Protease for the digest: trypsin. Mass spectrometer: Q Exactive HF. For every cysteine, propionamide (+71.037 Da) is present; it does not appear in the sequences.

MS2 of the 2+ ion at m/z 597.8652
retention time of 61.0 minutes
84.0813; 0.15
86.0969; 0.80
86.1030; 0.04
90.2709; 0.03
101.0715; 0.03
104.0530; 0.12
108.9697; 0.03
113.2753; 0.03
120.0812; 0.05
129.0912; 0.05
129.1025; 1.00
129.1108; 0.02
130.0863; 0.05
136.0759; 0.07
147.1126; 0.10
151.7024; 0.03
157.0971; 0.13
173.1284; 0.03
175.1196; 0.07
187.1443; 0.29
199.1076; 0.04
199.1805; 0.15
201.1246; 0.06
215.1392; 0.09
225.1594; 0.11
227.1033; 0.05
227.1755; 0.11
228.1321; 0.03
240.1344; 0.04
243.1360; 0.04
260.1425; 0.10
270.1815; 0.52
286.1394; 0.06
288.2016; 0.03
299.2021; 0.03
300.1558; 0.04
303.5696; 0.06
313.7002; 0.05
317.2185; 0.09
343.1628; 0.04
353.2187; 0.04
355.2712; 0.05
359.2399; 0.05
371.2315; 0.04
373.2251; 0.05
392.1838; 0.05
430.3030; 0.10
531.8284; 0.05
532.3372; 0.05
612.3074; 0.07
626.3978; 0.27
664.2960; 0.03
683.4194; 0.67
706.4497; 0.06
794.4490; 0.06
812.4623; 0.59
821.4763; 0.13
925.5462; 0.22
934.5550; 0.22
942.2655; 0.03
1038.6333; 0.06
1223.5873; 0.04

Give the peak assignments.
imm. L/I at 86.0969, a2 at 129.1025, b2 at 157.0971, y1 at 175.1196, int. LL-28 at 199.1805, int. LE-28 at 215.1392, int. LL at 227.1755, int. LE at 243.1360, b3 at 270.1815, y2 at 288.2016, int. LEG at 300.1558, y6^2+ at 313.7002, y3 at 359.2399, y6 at 626.3978, y7 at 683.4194, y8-18 at 794.4490, y8 at 812.4623, y9 at 925.5462, y10 at 1038.6333

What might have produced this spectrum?
GVLLEGPGLALR, very strong, 99%

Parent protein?
Thioredoxin-dependent peroxide reductase, mitochondrial (PRDX3, P35705), residues 174 to 185.